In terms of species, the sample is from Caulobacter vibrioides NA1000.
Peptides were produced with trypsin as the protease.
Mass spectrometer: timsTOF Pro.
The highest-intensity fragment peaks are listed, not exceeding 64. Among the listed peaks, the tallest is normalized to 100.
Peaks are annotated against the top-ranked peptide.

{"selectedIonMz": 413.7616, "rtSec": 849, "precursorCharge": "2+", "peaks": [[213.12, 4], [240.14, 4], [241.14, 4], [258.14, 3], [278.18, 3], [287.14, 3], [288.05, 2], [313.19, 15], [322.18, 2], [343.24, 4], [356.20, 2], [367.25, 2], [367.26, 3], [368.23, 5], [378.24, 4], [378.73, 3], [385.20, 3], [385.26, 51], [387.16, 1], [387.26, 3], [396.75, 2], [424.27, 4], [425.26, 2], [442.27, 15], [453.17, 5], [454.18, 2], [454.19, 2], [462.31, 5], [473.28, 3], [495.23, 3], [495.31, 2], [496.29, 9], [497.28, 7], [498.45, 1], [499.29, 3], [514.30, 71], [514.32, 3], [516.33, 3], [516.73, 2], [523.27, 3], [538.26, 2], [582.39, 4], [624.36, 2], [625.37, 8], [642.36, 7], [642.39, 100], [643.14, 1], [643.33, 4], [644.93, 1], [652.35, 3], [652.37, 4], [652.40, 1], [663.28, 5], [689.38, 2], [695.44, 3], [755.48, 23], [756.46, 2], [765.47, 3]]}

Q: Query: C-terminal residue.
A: Arginine [R].

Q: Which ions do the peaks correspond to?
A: 385.26 is y3 +PLR, 514.30 is y4 +E, 642.39 is y5 +K, 755.48 is y6 +L, 378.24 is y6^2+, 442.27 is b4, 652.40 is b6 +PL, 367.25 is y3-18, 368.23 is y3-17, 496.29 is y4-18, 625.37 is y5-17, 313.19 is y5-17^2+, 213.12 is b4-17^2+, 258.14 is int KE

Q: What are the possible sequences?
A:
1. ALKEPLR (firm)